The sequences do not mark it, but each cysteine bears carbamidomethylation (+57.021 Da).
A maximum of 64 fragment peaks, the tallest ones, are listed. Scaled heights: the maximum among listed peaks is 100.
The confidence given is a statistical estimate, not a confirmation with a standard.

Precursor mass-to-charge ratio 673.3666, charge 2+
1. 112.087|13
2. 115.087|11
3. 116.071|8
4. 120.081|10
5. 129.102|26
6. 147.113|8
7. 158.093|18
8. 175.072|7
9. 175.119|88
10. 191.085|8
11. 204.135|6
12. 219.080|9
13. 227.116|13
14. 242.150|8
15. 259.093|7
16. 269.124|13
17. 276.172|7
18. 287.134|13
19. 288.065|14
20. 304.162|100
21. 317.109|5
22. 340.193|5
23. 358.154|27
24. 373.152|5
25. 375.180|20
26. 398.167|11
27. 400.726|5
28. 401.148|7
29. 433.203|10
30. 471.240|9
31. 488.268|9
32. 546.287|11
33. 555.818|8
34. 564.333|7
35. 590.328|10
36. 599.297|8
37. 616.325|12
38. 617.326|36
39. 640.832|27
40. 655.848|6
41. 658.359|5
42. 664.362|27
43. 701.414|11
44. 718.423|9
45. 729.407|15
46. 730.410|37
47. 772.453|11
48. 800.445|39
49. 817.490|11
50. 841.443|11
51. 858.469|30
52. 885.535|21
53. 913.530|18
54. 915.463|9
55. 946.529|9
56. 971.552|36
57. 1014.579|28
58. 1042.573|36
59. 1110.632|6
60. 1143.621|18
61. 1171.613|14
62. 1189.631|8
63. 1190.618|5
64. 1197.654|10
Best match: MSRLQLAIEER
Confidence in the match: 99%
Theoretical neutral mass: 1344.7184 Da
Bond coverage: 9 of 10
Stretches of unproven order: M1-S2
Explained peaks:
y1: 175.119
y2: 304.162
y3: 433.203
y4: 546.287
y5: 617.326
y6: 730.410
y7: 858.469
y8: 971.552
y9^2: 564.333
b2: 219.080
b3: 375.180
b4: 488.268
b5: 616.325
b6: 729.407
b7: 800.445
b7^2: 400.726
b8: 913.530
b9: 1042.573
b10: 1171.613
y1-17: 158.093
y2-17: 287.134
y7-17: 841.443
y9-17: 1110.632
y9-17^2: 555.818
y10-17: 1197.654
b3-17: 358.154
b4-17: 471.240
b5-17: 599.297
a2: 191.085
a6: 701.414
a7: 772.453
a8: 885.535
a9: 1014.579
a10: 1143.621
prec-18^2: 664.362
internal LQ: 242.150
internal EE: 259.093
immonium R-17: 112.087

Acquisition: The experiment used HCD for fragmentation. Source: synthetic peptides.